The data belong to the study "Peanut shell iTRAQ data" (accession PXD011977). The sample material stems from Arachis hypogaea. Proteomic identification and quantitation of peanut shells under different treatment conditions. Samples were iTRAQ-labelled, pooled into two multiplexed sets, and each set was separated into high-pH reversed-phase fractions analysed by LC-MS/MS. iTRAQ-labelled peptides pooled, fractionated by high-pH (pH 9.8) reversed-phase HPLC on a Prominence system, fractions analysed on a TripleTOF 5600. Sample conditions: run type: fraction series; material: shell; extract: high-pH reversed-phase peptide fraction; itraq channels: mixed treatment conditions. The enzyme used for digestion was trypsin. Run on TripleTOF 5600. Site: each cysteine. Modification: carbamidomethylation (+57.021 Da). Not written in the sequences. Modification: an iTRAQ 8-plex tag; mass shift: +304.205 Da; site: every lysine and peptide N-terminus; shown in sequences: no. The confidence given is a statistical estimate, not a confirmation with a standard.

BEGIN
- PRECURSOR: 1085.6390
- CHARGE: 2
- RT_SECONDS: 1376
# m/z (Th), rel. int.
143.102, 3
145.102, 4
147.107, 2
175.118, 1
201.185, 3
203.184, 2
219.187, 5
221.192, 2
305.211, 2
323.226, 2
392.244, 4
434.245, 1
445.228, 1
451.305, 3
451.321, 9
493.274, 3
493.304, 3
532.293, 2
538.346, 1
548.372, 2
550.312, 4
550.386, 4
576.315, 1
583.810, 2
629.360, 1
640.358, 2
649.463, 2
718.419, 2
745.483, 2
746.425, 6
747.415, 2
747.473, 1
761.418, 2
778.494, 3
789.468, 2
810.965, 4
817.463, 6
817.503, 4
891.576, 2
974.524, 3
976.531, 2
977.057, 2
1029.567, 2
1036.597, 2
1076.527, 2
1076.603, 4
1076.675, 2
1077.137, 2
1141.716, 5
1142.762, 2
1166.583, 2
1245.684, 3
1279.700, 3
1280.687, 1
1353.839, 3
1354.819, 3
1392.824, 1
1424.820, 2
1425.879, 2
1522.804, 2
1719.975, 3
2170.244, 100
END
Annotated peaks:
y(1) +K 451.321
y(2) +V 550.386
y(3) +V 649.463
y(4) +E 778.494
y(5) +I 891.576
y(7) +HL 1141.716
y(10) +APD 1424.820
b(1) +S 392.244
b(3) +TG 550.312
b(5) +PV 746.425
b(6) +A 817.463
b(8) +PD 1029.567
b(9)++ +H 583.810
b(10) +L 1279.700
b(10)++ 640.358
b(12)++ +IE 761.418
b(14) +VV 1719.975
b(3)-H2O 532.293
b(4)-H2O 629.360
parent-NH3++ 1077.137
internal-HLIE 493.274
internal-PDHLI 576.315
intact tag 305.211
Candidate peptides:
* STGPVAPDHLIEVVK | 99%
Molecular formula: C84[13C]14H164N24[15N]2O28 | Matched intensity: 28% | Cleavages seen: 11 of 14 | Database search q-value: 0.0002 | Precursor neutral mass: 2169.263 Da | Residues the ladder does not order: T2-G3, P4-V5, P7-D8